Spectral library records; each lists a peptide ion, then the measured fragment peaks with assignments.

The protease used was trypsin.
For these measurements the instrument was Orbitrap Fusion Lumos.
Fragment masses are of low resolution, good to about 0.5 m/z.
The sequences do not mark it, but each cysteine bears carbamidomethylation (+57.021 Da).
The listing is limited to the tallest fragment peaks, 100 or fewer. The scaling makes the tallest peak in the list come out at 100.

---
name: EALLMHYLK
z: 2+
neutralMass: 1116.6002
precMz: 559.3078
mzs: [917.47, 899.42, 891.41, 890.46, 889.46, 858.30, 842.58, 840.53, 832.37, 830.32, 812.40, 805.20, 804.33, 776.22, 771.33, 743.31, 729.41, 695.21, 691.35, 677.33, 673.52, 658.25, 649.97, 649.23, 630.29, 550.37, 545.20, 542.32, 541.27, 495.14, 484.20, 459.15, 446.20, 432.18, 423.24, 411.26, 409.30, 402.87, 396.14, 382.17, 346.21, 333.21, 332.19, 314.13, 301.12, 296.10, 288.21, 273.14, 269.13, 249.14, 246.17, 245.22, 244.06, 243.27, 242.11, 241.15, 240.18, 235.14, 229.05, 228.12, 227.13, 226.30, 225.19, 223.10, 217.10, 215.00, 214.10, 213.18, 212.27, 207.11, 201.98, 201.13, 200.16, 199.21, 197.24, 187.26, 185.23, 183.15, 177.09, 175.15, 173.15, 170.15, 169.07, 167.26, 159.01, 157.07, 155.08, 147.06, 141.27, 138.23, 136.08, 131.19, 130.11, 129.12, 128.10, 120.08, 110.11, 104.05, 102.05, 101.05]
intensities: [25, 3, 4, 4, 3, 5, 3, 12, 2, 5, 7, 3, 95, 2, 10, 3, 7, 7, 100, 18, 4, 23, 4, 7, 13, 28, 23, 19, 19, 18, 55, 10, 20, 41, 30, 11, 20, 23, 15, 25, 10, 28, 25, 30, 24, 19, 13, 19, 19, 6, 5, 3, 4, 3, 5, 6, 2, 7, 11, 9, 13, 3, 4, 3, 6, 3, 4, 5, 3, 3, 2, 78, 11, 16, 3, 3, 11, 25, 2, 3, 36, 6, 21, 3, 2, 8, 16, 35, 2, 3, 9, 3, 33, 30, 5, 8, 16, 3, 9, 4]
label: ["y7", null, null, null, null, "b7", null, null, null, null, null, "y6 isotope", "y6", null, null, null, null, null, "y5", "b6-H2O", null, null, null, null, null, "parent-H2O^2+", null, null, null, null, null, null, null, null, "y3", null, "b4-H2O", "y6^2+", null, null, "y5^2+", null, null, "b3", null, "b3-H2O", null, null, null, null, null, null, null, null, null, null, null, null, null, null, null, null, null, null, null, null, null, null, null, null, null, "b2", null, null, null, null, null, null, null, null, "a2", null, null, null, null, null, null, "y1", null, null, "imm. Y", null, null, "y1-H2O", null, null, "imm. H", "imm. M", "a1", null]
Est. probability: 99%

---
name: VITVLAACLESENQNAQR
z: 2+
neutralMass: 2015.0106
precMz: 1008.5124
mzs: [1703.78, 1604.57, 1603.82, 1551.57, 1519.63, 1491.69, 1420.49, 1076.53, 1058.45, 969.19, 958.33, 957.38, 947.35, 946.41, 929.34, 889.32, 873.35, 868.90, 860.92, 860.31, 859.28, 842.24, 808.06, 799.23, 798.45, 778.58, 777.60, 741.99, 731.23, 730.27, 721.16, 713.31, 672.31, 662.40, 661.31, 640.40, 634.09, 620.53, 616.30, 597.32, 579.29, 563.40, 562.36, 553.22, 552.25, 537.29, 507.32, 488.17, 484.35, 470.28, 466.38, 456.31, 439.26, 413.22, 396.21, 395.19, 385.29, 374.23, 368.25, 367.22, 315.17, 314.20, 303.29, 297.20, 296.12, 274.13, 260.17, 246.18, 243.10, 242.15, 240.03, 218.21, 217.21, 215.19, 214.23, 213.22, 212.27, 211.15, 203.16, 201.22, 200.01, 196.97, 187.34, 185.09, 184.07, 183.14, 175.98, 175.10, 174.14, 173.13, 169.11, 157.04, 147.15, 143.01, 141.13, 130.22, 129.11, 119.94, 112.28, 110.03]
intensities: [3, 9, 4, 4, 3, 4, 4, 6, 3, 7, 4, 3, 13, 19, 5, 4, 5, 4, 4, 9, 9, 11, 8, 8, 14, 7, 24, 15, 24, 43, 5, 8, 10, 12, 16, 8, 8, 18, 16, 12, 10, 20, 16, 11, 14, 9, 10, 21, 12, 11, 28, 22, 15, 15, 17, 50, 26, 18, 12, 43, 25, 69, 17, 22, 100, 12, 11, 4, 4, 14, 3, 3, 4, 8, 6, 64, 3, 7, 3, 8, 4, 4, 5, 42, 3, 5, 3, 27, 4, 9, 3, 3, 9, 3, 3, 13, 5, 3, 3, 6]
label: [null, null, "y14", null, null, null, null, null, "y9-NH3", null, null, null, "y8 isotope", "y8", "y8-NH3", null, null, null, null, null, "y7", null, null, null, null, null, null, null, "y6 isotope", "y6", null, "y6-NH3", null, null, null, "a7", null, null, "y5", "b6", "b6-H2O", null, null, null, null, null, null, "y4", null, "y4-H2O", null, null, null, "b4", "b4-H2O isotope", "b4-H2O", "a4", "y3", null, null, null, "b3", "y2", null, "b3-H2O", null, null, null, null, null, null, null, null, null, null, "b2", null, null, null, null, null, null, null, "a2", null, null, null, "y1", null, null, null, "y1-H2O", null, null, null, null, null, null, null, null]
Est. probability: 98%

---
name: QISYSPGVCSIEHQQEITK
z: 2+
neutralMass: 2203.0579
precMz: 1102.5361
mzs: [1835.96, 1716.77, 1695.84, 1626.73, 1586.27, 1529.85, 1373.47, 1220.23, 1013.36, 1012.53, 978.38, 967.25, 961.47, 914.36, 904.63, 884.30, 883.32, 881.42, 857.36, 852.26, 848.31, 827.15, 814.68, 813.66, 770.31, 765.08, 759.47, 746.37, 744.02, 729.10, 698.27, 686.92, 677.27, 658.43, 652.24, 633.53, 627.52, 618.22, 614.20, 579.21, 562.23, 561.13, 544.23, 543.20, 523.11, 520.60, 481.31, 474.55, 457.25, 456.19, 448.16, 446.18, 429.28, 414.15, 403.12, 386.09, 361.19, 341.29, 338.14, 329.15, 313.18, 312.27, 311.17, 304.17, 254.05, 251.18, 249.10, 248.06, 243.22, 242.19, 241.17, 232.90, 230.10, 227.07, 226.18, 225.11, 224.12, 223.22, 221.15, 216.18, 215.01, 214.12, 212.18, 211.29, 205.26, 197.09, 196.16, 187.08, 173.13, 172.01, 169.31, 167.99, 157.14, 155.19, 147.14, 139.07, 136.04, 135.39, 129.13, 109.96]
intensities: [4, 4, 5, 10, 5, 7, 7, 4, 9, 8, 5, 5, 5, 9, 4, 62, 31, 10, 9, 14, 29, 9, 19, 57, 12, 16, 14, 28, 17, 34, 17, 10, 10, 12, 35, 73, 16, 23, 10, 16, 31, 25, 15, 13, 19, 29, 9, 20, 15, 12, 16, 16, 19, 15, 16, 11, 21, 26, 39, 46, 22, 35, 59, 16, 15, 38, 4, 12, 25, 68, 5, 5, 13, 4, 25, 14, 54, 56, 11, 12, 10, 100, 11, 9, 4, 62, 49, 7, 4, 5, 12, 5, 12, 35, 17, 13, 65, 6, 43, 11]
label: [null, null, "y15-NH3", null, null, null, null, null, null, "y8", null, null, null, null, null, null, "y7", null, null, null, null, null, null, "y14^2+", null, "y13^2+", null, "y6", null, null, null, "y11^2+", null, "b6-H2O", null, null, null, "y5", null, "b5", "b5-NH3", "b5-H2O", null, null, null, null, null, null, null, null, null, null, null, null, null, null, "y3", null, null, "b3", null, null, "b3-H2O", null, null, null, null, "y2", null, "b2", null, null, "y2-H2O", null, null, null, null, null, null, null, null, "a2", null, null, null, null, null, null, null, null, null, null, null, null, "y1", null, "imm. Y", null, "y1-H2O", "imm. H"]
Est. probability: 99%

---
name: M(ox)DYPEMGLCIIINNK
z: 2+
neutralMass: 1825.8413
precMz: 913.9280
mzs: [987.53, 939.56, 896.18, 892.08, 886.35, 875.35, 874.31, 862.15, 858.48, 802.37, 801.29, 786.13, 784.38, 783.29, 774.49, 773.42, 711.33, 710.26, 701.53, 689.33, 688.25, 672.53, 671.28, 670.30, 660.30, 643.26, 602.33, 601.39, 597.00, 584.20, 575.29, 558.23, 557.28, 528.24, 501.19, 500.22, 489.39, 488.42, 471.20, 444.17, 427.89, 427.12, 426.15, 416.13, 415.10, 387.23, 375.16, 363.19, 362.07, 359.22, 358.19, 344.06, 334.10, 296.22, 274.17, 264.07, 263.07, 261.03, 246.06, 245.09, 244.10, 243.01, 242.18, 237.25, 235.14, 233.12, 230.03, 229.19, 228.17, 227.13, 226.12, 218.21, 217.07, 213.18, 212.03, 209.09, 201.19, 200.10, 199.12, 198.25, 192.11, 191.04, 190.21, 189.06, 188.09, 186.14, 181.02, 180.06, 171.16, 153.95, 147.90, 147.01, 143.04, 137.01, 136.14, 130.12, 129.10, 126.96, 120.02, 119.09]
intensities: [2, 2, 6, 4, 4, 6, 8, 3, 3, 15, 18, 3, 3, 6, 8, 12, 5, 5, 8, 20, 26, 7, 6, 6, 6, 6, 6, 14, 10, 5, 7, 12, 11, 12, 10, 18, 7, 24, 9, 14, 6, 21, 81, 7, 8, 18, 43, 12, 42, 13, 26, 13, 22, 13, 16, 9, 100, 25, 13, 7, 9, 2, 2, 2, 5, 3, 2, 5, 8, 33, 4, 3, 18, 2, 4, 4, 2, 3, 31, 2, 3, 5, 2, 2, 2, 2, 3, 2, 3, 2, 3, 3, 3, 5, 45, 7, 13, 4, 4, 3]
label: ["y8", null, null, null, null, null, null, null, null, null, null, null, "b6 isotope", "b6", null, null, null, null, "y12^2+", null, null, null, null, null, null, null, "y5 isotope", "y5", null, null, null, null, null, null, null, null, "y4 isotope", "y4", "y4-NH3", null, null, "b3 isotope", "b3", null, null, null, "y3", null, null, null, "y3-NH3", null, null, null, null, null, "b2", "y2", null, null, "y2-NH3", null, null, null, "a2", null, null, null, null, null, null, null, null, null, null, null, null, null, null, null, null, null, null, null, null, null, null, null, null, null, null, null, null, null, "imm. Y", null, "y1-H2O", null, "a1", null]
Est. probability: 99%